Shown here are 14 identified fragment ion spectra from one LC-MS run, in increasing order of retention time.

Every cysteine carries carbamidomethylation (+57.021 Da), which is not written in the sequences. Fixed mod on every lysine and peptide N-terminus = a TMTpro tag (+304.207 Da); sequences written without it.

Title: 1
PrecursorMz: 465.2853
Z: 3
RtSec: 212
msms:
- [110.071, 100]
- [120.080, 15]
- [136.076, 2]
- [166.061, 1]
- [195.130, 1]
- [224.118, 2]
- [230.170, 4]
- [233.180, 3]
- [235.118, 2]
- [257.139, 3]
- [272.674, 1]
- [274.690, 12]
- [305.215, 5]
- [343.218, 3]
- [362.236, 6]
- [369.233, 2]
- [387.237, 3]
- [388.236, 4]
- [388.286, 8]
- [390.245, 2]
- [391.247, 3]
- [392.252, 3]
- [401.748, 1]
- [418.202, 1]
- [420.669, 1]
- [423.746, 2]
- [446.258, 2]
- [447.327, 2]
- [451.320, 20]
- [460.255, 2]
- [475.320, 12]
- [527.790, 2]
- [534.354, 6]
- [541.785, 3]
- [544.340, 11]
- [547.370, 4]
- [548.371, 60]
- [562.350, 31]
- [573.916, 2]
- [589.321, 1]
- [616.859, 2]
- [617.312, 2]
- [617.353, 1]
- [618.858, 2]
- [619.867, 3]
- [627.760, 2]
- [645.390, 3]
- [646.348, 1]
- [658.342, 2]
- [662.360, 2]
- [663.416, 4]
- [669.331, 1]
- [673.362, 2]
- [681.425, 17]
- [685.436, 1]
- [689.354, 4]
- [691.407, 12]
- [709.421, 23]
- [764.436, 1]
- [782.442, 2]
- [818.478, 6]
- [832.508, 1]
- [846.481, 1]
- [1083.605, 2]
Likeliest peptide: GLSFHPK
Certainty: firm, 99%
Not ruled out: none found
Calculated monoisotopic mass: 1392.8375 Da
Matched intensity: 77%
Bonds covered: 6 of 6
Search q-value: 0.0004
Protein's organism: Homo sapiens
Stretches of unproven order: none
Peak assignments: immonium H at 110.071 | immonium F at 120.080 | internal-HP at 235.118 | y2^2+ at 274.690 | cleaved tag at 305.215 | y3^2+ at 343.218 | b1 at 362.236 | b5^2+ at 423.746 | a2 at 447.327 | y1 at 451.320 | b2 at 475.320 | a3 at 534.354 | b3-18 at 544.340 | y2 at 548.371 | b3 at 562.350 | a4 at 681.425 | y3 at 685.436 | b4-18 at 691.407 | b4 at 709.421 | y4 at 832.508 | b5 at 846.481

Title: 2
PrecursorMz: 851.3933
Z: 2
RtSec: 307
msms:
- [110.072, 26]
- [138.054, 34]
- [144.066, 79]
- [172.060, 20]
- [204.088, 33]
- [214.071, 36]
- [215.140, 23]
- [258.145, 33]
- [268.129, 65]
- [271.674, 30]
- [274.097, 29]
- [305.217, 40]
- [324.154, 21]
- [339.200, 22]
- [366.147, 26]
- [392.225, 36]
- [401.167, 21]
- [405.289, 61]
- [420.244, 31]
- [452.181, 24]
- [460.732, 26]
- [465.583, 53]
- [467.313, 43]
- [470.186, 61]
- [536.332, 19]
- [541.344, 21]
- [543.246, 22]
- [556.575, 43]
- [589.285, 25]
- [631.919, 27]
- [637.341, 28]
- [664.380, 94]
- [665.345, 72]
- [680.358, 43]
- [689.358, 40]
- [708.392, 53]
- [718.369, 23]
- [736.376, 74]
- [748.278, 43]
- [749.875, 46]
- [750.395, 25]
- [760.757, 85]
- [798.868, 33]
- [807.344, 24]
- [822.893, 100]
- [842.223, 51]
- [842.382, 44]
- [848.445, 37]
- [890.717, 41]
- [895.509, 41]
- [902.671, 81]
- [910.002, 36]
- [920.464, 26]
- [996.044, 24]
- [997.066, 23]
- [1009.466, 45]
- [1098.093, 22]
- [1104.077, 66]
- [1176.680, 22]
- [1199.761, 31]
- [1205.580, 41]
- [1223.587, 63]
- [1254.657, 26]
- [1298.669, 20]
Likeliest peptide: DSASAPSTDSMELS
Certainty: good, 90%
Not ruled out: none found
Calculated monoisotopic mass: 1700.7736 Da
Matched intensity: 18%
Bonds covered: 5 of 13
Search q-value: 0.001
Protein's organism: Homo sapiens
Stretches of unproven order: S2-S4, P6-S7, T8-S10, M11-S14
Peak assignments: cleaved tag at 305.217 | b1 at 420.244 | b4 at 665.345 | a5 at 708.392 | b5-18 at 718.369 | b5 at 736.376 | precursor-18^2+ at 842.382 | b7 at 920.464 | b10-18 at 1205.580 | b10 at 1223.587

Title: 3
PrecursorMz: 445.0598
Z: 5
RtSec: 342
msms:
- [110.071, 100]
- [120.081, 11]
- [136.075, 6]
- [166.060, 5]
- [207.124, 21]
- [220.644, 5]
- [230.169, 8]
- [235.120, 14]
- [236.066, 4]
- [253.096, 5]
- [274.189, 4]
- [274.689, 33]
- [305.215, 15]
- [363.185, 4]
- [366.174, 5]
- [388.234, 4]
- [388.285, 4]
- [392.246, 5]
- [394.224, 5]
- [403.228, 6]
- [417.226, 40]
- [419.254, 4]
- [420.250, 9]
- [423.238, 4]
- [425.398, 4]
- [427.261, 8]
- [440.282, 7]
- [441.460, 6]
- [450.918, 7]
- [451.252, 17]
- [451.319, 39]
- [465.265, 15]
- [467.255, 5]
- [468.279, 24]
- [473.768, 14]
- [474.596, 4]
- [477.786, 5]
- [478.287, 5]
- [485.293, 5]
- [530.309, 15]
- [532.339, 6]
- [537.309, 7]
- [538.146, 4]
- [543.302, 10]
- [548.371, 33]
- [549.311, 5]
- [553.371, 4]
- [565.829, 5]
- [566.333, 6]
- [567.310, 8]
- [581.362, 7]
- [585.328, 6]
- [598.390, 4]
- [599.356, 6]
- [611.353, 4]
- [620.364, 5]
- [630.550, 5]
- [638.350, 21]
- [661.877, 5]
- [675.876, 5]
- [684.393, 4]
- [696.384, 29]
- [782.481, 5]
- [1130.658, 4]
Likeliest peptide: YLDHLLAHTAPHPK
Certainty: firm, 99%
Not ruled out: none found
Calculated monoisotopic mass: 2220.2665 Da
Matched intensity: 67%
Bonds covered: 12 of 13
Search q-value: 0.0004
Protein's organism: Homo sapiens
Stretches of unproven order: P11-H12
Peak assignments: immonium H at 110.071 | immonium Y at 136.075 | internal-PH-28 at 207.124 | internal-PH at 235.120 | y2^2+ at 274.689 | cleaved tag at 305.215 | internal-LDH at 366.174 | b4^2+ at 417.226 | b8^3+ at 423.238 | y5^2+ at 427.261 | a1 at 440.282 | precursor-18^5+ at 441.460 | y1 at 451.319 | b1 at 468.279 | b5^2+ at 473.768 | y6^2+ at 477.786 | y6^2+ isotope at 478.287 | b6^2+ at 530.309 | y7-18^2+ at 537.309 | y2 at 548.371 | a2 at 553.371 | b7^2+ at 565.829 | b7^2+ isotope at 566.333 | b2 at 581.362 | b9-18^2+ at 675.876 | b3 at 696.384 | y4 at 782.481 | b7 at 1130.658

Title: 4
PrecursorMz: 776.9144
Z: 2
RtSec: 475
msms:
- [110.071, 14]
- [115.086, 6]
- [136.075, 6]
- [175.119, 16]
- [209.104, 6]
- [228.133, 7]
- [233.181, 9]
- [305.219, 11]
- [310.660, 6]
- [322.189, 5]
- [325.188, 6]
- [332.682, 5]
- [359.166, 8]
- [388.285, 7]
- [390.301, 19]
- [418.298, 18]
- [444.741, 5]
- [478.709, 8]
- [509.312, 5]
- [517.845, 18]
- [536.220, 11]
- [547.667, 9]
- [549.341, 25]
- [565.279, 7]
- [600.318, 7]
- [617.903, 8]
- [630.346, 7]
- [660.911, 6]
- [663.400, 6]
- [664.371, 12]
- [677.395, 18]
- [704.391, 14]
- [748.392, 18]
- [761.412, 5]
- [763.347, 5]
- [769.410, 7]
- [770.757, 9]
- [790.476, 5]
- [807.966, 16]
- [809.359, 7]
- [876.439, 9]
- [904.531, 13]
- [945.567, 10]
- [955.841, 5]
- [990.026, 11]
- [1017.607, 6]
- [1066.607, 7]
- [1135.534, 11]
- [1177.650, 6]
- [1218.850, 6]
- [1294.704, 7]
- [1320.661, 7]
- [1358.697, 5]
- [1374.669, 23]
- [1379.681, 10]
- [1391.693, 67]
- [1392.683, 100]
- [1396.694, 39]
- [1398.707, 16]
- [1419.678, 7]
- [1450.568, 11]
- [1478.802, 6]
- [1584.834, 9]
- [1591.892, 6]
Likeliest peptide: LMQLNLCSNR
Certainty: firm, 99%
Not ruled out: none found
Calculated monoisotopic mass: 1551.8186 Da
Matched intensity: 22%
Bonds covered: 8 of 9
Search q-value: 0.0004
Protein's organism: Homo sapiens
Stretches of unproven order: S8-N9
Peak assignments: y1 at 175.119 | y3-17 at 359.166 | a1 at 390.301 | b1 at 418.298 | y4 at 536.220 | b2 at 549.341 | b3 at 677.395 | y6 at 763.347 | b4 at 790.476 | y7 at 876.439 | b5 at 904.531 | b6 at 1017.607 | y9 at 1135.534 | b7 at 1177.650

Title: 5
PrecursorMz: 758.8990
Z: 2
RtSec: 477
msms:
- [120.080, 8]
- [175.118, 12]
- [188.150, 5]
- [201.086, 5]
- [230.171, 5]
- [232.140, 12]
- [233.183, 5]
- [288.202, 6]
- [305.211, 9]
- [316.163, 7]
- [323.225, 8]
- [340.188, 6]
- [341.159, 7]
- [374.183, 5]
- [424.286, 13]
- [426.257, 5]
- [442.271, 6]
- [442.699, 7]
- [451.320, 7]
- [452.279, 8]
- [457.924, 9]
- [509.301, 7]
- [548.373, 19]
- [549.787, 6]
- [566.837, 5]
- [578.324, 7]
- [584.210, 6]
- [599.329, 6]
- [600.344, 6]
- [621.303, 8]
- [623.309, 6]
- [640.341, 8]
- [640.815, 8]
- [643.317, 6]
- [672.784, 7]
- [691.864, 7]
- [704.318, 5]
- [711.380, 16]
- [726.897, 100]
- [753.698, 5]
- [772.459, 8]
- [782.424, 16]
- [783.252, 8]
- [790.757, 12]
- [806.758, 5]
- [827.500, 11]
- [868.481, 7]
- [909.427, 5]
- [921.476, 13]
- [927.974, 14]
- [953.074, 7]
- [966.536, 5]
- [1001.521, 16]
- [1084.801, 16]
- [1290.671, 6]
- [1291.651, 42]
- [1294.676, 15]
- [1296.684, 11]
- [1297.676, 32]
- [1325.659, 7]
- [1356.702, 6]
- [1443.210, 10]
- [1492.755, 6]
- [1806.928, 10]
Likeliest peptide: FGMAAALAGTM[+15.9949]R
Certainty: good, 90%
Not ruled out: none found
Calculated monoisotopic mass: 1515.7862 Da
Matched intensity: 31%
Bonds covered: 6 of 11
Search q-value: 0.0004
Protein's organism: Homo sapiens
Stretches of unproven order: A5-L7, A8-M11
Peak assignments: immonium F at 120.080 | y1 at 175.118 | cleaved tag at 305.211 | a1 at 424.286 | b1 at 452.279 | b2 at 509.301 | y6-64 at 600.344 | b3 at 640.341 | b4 at 711.380 | precursor-64^2+ at 726.897 | b7 at 966.536 | y11-64 at 1001.521

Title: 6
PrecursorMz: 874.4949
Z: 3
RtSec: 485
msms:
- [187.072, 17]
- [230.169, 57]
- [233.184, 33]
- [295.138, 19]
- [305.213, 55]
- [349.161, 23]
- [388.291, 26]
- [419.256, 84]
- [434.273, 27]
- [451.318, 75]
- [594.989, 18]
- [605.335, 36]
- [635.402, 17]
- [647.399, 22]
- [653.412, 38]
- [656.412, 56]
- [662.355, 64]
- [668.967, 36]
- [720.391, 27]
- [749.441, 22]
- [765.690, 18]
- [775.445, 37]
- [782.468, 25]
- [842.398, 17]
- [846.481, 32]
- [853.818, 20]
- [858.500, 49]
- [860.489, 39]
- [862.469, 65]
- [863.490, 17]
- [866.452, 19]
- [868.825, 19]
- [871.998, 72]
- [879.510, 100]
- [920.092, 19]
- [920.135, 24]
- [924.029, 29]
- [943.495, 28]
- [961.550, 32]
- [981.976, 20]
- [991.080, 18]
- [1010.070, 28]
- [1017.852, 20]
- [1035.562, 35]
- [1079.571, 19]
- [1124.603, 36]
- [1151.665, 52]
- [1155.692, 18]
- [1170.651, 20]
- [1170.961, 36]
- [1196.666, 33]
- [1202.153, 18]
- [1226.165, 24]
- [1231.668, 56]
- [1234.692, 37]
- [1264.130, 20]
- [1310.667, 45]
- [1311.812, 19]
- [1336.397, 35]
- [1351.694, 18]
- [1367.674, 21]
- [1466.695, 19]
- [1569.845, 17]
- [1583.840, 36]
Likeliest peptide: NWGLSVYADKPETTK
Certainty: firm, 99%
Not ruled out: none found
Calculated monoisotopic mass: 2620.4682 Da
Matched intensity: 48%
Bonds covered: 13 of 14
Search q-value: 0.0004
Protein's organism: Homo sapiens
Stretches of unproven order: A8-D9
Peak assignments: internal-AD at 187.072 | cleaved tag at 305.213 | b1 at 419.256 | y1 at 451.318 | b2 at 605.335 | y3-18 at 635.402 | y6-18^2+ at 647.399 | y3 at 653.412 | y6^2+ at 656.412 | b3 at 662.355 | y8^2+ at 749.441 | b4 at 775.445 | y4 at 782.468 | b5 at 862.469 | b10-17^2+ at 863.490 | precursor-17^3+ at 868.825 | b10^2+ at 871.998 | y5 at 879.510 | y11^2+ at 924.029 | b6 at 961.550 | b13^2+ at 1035.562 | b7 at 1124.603 | b9 at 1310.667 | y6 at 1311.812

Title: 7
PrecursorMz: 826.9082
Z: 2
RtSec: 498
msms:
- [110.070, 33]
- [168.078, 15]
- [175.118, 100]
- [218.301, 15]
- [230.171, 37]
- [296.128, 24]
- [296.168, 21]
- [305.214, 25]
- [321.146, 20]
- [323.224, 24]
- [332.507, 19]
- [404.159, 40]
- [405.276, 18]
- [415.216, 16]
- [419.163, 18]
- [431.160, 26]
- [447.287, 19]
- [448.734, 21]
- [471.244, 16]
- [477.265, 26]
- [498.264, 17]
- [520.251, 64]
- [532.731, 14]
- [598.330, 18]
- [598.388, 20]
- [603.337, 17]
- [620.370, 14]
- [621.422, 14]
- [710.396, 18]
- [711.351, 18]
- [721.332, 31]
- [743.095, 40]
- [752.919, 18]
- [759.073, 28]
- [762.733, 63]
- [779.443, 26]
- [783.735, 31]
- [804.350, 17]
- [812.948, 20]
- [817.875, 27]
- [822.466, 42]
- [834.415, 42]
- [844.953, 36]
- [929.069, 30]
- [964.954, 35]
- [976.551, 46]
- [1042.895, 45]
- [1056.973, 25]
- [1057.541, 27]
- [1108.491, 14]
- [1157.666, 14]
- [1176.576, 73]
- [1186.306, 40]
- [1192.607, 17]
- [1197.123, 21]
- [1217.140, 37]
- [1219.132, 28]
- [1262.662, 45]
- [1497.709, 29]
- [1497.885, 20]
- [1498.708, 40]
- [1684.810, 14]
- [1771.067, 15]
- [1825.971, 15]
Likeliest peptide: GDDELAIDVMDR
Certainty: good, 90%
Not ruled out: none found
Calculated monoisotopic mass: 1651.8048 Da
Matched intensity: 22%
Bonds covered: 5 of 11
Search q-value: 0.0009
Protein's organism: Homo sapiens
Stretches of unproven order: G1-D2, D3-E4, A6-D8, V9-D11
Peak assignments: y1 at 175.118 | cleaved tag at 305.214 | y3-17 at 404.159 | b2 at 477.265 | y4 at 520.251 | b4 at 721.332 | b5 at 834.415 | y10 at 1176.576

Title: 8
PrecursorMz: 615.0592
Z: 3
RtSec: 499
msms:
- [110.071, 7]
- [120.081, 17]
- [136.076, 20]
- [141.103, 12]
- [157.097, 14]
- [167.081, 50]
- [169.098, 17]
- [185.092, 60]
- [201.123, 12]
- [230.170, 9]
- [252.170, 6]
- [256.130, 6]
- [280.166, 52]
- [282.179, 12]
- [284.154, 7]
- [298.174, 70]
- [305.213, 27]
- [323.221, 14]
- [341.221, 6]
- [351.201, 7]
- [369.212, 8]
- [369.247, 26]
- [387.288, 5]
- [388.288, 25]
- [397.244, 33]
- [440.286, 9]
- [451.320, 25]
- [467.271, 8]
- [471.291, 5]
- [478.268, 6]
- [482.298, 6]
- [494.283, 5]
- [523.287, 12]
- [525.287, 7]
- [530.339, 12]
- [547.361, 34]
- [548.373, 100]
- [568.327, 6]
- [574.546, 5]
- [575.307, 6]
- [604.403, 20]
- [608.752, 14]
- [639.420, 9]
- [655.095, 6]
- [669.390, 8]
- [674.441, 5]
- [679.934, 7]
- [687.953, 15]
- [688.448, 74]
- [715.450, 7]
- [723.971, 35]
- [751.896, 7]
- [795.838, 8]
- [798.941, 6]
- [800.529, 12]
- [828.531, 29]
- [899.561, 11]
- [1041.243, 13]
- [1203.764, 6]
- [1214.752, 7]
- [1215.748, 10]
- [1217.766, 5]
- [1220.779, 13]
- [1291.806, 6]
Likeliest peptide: MSLLNKPK
Certainty: good, 90%
Not ruled out: none found
Calculated monoisotopic mass: 1842.1583 Da
Matched intensity: 17%
Bonds covered: 4 of 7
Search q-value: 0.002
Protein's organism: Homo sapiens
Stretches of unproven order: M1-S2, L4-K6
Peak assignments: cleaved tag at 305.213 | y1 at 451.320 | b2 at 523.287 | y2 at 548.373 | y5^2+ at 604.403

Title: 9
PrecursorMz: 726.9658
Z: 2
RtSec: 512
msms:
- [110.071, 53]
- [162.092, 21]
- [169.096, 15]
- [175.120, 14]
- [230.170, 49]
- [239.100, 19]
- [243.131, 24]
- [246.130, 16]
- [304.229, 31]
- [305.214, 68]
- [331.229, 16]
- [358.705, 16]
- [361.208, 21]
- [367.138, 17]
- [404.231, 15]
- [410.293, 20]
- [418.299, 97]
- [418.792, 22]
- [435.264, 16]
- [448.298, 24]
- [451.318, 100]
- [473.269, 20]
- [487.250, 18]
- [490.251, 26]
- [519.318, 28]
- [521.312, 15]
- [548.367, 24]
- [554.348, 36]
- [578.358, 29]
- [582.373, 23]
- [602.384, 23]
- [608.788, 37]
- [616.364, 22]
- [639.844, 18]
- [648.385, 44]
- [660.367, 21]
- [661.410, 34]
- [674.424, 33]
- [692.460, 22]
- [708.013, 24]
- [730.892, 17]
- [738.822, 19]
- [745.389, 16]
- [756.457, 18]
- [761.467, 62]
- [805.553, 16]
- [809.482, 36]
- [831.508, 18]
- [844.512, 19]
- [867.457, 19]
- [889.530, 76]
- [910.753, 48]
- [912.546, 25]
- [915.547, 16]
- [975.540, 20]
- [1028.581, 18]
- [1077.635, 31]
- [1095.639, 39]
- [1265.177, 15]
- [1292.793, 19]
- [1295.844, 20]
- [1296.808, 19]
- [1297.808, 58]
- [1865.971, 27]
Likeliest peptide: ITELQLK
Certainty: good, 90%
Not ruled out: none found
Calculated monoisotopic mass: 1451.9209 Da
Matched intensity: 26%
Bonds covered: 5 of 6
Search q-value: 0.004
Protein's organism: Homo sapiens
Stretches of unproven order: T2-E3
Peak assignments: cleaved tag at 305.214 | b1 at 418.299 | y1 at 451.318 | b3 at 648.385 | y3 at 692.460 | b4 at 761.467 | y4 at 805.553 | b5 at 889.530

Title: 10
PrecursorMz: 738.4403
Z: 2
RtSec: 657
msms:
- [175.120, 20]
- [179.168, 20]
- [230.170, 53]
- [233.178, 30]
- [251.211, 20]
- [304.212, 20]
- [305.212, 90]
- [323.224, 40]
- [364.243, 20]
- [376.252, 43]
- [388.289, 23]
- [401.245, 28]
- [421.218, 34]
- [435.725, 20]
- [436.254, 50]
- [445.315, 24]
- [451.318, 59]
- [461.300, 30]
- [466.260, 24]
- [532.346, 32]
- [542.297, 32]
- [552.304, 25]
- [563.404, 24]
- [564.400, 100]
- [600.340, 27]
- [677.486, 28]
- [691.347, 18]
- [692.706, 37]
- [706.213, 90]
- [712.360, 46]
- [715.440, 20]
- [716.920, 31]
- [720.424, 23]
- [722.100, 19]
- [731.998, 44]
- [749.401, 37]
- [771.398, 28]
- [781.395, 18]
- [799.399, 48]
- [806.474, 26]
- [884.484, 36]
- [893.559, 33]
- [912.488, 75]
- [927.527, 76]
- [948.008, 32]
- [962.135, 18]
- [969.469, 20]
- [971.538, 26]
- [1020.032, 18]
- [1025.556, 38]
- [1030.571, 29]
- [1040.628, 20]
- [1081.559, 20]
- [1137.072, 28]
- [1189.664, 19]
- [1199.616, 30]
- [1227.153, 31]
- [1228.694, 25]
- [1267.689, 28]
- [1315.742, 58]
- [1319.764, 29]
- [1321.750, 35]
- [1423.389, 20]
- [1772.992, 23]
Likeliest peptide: MFESILK
Certainty: firm, 99%
Not ruled out: none found
Calculated monoisotopic mass: 1474.8715 Da
Matched intensity: 31%
Bonds covered: 6 of 6
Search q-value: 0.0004
Protein's organism: Homo sapiens
Stretches of unproven order: none
Peak assignments: cleaved tag at 305.212 | b1 at 436.254 | y1 at 451.318 | y2 at 564.400 | y3 at 677.486 | b3 at 712.360 | a4 at 771.398 | b4-18 at 781.395 | b4 at 799.399 | a5 at 884.484 | y5 at 893.559 | b5 at 912.488 | b6 at 1025.556 | y6 at 1040.628

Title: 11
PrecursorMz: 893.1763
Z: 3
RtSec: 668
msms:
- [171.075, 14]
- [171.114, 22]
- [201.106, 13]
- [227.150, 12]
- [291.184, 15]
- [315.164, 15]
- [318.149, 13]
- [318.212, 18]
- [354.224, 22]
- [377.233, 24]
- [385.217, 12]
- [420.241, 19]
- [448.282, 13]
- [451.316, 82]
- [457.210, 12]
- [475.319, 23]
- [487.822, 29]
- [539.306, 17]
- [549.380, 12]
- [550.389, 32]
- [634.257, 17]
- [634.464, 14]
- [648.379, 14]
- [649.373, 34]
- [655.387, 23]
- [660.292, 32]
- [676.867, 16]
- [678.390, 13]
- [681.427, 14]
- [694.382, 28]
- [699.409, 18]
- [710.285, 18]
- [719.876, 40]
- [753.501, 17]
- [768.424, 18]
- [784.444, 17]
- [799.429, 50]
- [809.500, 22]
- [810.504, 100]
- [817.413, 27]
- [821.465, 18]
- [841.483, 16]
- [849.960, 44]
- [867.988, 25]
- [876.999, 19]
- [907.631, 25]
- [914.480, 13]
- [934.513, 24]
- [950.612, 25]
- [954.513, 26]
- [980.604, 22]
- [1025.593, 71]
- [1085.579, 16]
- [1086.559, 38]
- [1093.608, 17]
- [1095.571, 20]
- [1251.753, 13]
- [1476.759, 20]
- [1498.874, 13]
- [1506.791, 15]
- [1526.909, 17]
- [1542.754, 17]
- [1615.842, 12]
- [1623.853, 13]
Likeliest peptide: GLKPMDFNGLADPYVK
Certainty: firm, 99%
Not ruled out: none found
Calculated monoisotopic mass: 2676.5131 Da
Matched intensity: 23%
Bonds covered: 7 of 15
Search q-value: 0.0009
Protein's organism: Homo sapiens
Stretches of unproven order: G1-L2, K3-F7, N8-L10, P13-Y14
Peak assignments: y1 at 451.316 | b2 at 475.319 | y2 at 550.389 | b7^2+ at 699.409 | y4 at 810.504 | b10^2+ at 841.483 | b11-18^2+ at 867.988 | b11^2+ at 876.999 | b12^2+ at 934.513

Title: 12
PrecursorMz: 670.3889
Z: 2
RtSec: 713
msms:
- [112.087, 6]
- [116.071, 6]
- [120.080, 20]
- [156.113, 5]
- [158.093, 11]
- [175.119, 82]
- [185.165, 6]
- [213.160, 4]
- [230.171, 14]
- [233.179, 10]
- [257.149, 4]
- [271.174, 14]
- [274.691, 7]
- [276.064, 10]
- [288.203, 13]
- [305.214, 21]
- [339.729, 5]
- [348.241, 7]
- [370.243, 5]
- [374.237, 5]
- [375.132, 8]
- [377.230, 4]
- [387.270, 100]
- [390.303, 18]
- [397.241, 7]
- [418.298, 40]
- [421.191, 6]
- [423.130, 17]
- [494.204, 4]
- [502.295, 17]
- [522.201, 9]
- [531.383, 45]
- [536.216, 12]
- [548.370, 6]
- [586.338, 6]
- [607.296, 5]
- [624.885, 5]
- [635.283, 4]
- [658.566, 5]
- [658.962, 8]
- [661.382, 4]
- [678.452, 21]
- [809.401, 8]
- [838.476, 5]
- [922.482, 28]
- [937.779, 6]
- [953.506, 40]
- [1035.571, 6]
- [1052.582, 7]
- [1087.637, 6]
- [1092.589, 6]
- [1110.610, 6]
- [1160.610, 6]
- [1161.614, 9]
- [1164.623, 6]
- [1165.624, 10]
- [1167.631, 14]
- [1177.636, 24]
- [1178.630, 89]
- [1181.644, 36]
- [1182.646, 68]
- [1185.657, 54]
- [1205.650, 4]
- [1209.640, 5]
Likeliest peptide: ILFCDVLR
Certainty: firm, 99%
Not ruled out: none found
Calculated monoisotopic mass: 1338.7654 Da
Matched intensity: 55%
Bonds covered: 7 of 7
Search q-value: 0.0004
Protein's organism: Homo sapiens
Stretches of unproven order: none
Peak assignments: immonium R-17 at 112.087 | immonium F at 120.080 | y1-17 at 158.093 | y1 at 175.119 | internal-VL-28 at 185.165 | internal-VL at 213.160 | y2-17 at 271.174 | internal-CD at 276.064 | y2 at 288.203 | cleaved tag at 305.214 | y3-17 at 370.243 | internal-CDV at 375.132 | y3 at 387.270 | a1 at 390.303 | b1 at 418.298 | internal-LFC at 421.191 | internal-FCD at 423.130 | y4 at 502.295 | internal-FCDV at 522.201 | b2 at 531.383 | internal-LFCD at 536.216 | precursor-18^2+ at 661.382 | b3 at 678.452 | y6 at 809.401 | b4 at 838.476 | y7 at 922.482 | b5 at 953.506 | b6 at 1052.582

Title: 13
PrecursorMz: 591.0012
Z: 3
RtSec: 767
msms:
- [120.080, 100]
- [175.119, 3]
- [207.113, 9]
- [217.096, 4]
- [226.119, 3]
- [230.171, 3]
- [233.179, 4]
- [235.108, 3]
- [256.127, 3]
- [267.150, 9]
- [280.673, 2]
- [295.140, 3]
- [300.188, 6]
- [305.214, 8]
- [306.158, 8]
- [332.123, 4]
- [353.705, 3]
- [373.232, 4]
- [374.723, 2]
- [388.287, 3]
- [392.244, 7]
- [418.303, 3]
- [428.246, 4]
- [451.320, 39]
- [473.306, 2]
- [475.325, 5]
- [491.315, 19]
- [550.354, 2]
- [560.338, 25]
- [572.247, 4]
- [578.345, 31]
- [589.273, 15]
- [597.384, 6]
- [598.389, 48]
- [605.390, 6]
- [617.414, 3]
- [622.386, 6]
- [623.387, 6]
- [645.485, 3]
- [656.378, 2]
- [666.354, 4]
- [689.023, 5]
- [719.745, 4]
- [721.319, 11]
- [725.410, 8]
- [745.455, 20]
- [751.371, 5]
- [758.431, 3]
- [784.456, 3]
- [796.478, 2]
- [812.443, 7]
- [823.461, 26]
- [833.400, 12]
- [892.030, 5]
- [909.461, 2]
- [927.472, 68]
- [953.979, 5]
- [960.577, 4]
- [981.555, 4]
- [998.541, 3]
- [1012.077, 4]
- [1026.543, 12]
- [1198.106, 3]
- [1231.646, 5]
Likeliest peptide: SVSFSDVFFK
Certainty: firm, 99%
Not ruled out: none found
Calculated monoisotopic mass: 1769.9849 Da
Matched intensity: 66%
Bonds covered: 9 of 9
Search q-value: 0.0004
Protein's organism: Homo sapiens
Stretches of unproven order: none
Peak assignments: immonium F at 120.080 | internal-SF-28 at 207.113 | internal-SF-18 at 217.096 | internal-SF at 235.108 | cleaved tag at 305.214 | y3^2+ at 373.232 | b1 at 392.244 | y1 at 451.320 | b2-18 at 473.306 | b2 at 491.315 | a3 at 550.354 | b3-18 at 560.338 | b3 at 578.345 | y2 at 598.389 | b4 at 725.410 | y3 at 745.455 | a5 at 784.456 | b5 at 812.443 | b6-18 at 909.461 | b6 at 927.472 | a7 at 998.541 | b7 at 1026.543
Another precursor seems to contribute: LGFSNIIMPGEMR (3+, m/z 590.32): y1 at 175.119 | y2 at 306.158 | y5 at 589.273 | b3 at 622.386 | b5 at 823.461 | y7 at 833.400

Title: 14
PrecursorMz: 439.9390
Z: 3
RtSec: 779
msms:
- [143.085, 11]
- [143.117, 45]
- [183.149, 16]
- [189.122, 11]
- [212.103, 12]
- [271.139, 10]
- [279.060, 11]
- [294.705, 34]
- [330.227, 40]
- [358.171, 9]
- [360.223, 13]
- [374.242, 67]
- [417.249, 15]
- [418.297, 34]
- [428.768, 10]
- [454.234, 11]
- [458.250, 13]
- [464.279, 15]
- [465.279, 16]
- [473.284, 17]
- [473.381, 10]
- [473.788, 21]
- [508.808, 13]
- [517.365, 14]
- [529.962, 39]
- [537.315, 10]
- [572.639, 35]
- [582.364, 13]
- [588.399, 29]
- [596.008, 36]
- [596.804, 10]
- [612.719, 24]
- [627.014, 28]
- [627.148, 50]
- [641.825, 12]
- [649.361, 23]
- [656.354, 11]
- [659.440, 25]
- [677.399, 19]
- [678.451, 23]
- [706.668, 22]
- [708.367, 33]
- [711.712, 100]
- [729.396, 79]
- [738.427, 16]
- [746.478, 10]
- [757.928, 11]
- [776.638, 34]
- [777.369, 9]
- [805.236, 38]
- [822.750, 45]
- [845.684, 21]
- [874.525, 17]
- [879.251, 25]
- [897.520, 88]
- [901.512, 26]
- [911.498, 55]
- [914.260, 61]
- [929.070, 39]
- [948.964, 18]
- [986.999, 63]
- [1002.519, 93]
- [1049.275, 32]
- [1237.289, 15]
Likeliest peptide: LVAASQAALGL
Certainty: good, 90%
Not ruled out: none found
Calculated monoisotopic mass: 1316.7988 Da
Matched intensity: 8%
Bonds covered: 7 of 10
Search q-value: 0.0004
Protein's organism: Homo sapiens
Stretches of unproven order: A7-L9, G10-L11
Peak assignments: y2 at 189.122 | b1 at 418.297 | b2 at 517.365 | b3 at 588.399 | b4 at 659.440 | b5 at 746.478 | b6 at 874.525

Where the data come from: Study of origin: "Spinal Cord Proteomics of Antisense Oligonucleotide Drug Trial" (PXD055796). The sample originates from Homo sapiens. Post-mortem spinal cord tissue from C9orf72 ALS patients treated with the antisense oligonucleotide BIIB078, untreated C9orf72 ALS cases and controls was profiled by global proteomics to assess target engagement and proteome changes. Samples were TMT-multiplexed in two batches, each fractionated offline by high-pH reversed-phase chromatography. Experimental condition: run type: fraction series; material: spinal cord tissue; extract: high-pH reversed-phase peptide fraction; fraction: 23. Protease: trypsin. Which instrument and fragmentation? Orbitrap Astral and HCD.